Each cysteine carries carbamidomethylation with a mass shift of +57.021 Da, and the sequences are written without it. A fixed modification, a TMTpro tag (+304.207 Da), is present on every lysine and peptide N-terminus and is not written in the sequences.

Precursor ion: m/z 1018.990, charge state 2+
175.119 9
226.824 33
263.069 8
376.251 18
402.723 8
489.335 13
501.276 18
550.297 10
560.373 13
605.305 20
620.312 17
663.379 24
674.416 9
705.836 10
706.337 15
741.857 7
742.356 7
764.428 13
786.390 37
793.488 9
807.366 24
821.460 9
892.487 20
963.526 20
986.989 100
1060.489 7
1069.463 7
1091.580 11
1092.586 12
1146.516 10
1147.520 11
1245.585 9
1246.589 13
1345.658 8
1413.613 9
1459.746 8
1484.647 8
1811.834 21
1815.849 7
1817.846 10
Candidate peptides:
1. ALANFM[+15.9949]FDSDEAMVR	0.99
Matched intensity: 37%
Bonds covered: 8 of 14
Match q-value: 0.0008
Measured neutral mass: 2035.965 Da
Fragment annotation: 175.119: y1, 376.251: b1, 489.335: b2, 560.373: b3, 605.305: y5, 674.416: b4, 807.366: y7, 986.989: prec-CH4SO(2+), 1069.463: y9, 1413.613: y12-CH4SO, 1484.647: y13-CH4SO
Apparently also in the isolation window: NMITGAAQM[+15.9949]DGAILVVSSADGPMPQTR [z=3] - 501.276: y4, 550.297: b2, 663.379: b3, 764.428: b4, 786.390: y7, 892.487: b6, 963.526: b7, 1091.580: b8, 1146.516: y11, 1245.585: y12

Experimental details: The protein sample was treated with trypsin for digestion. Instrument: Orbitrap Fusion Lumos.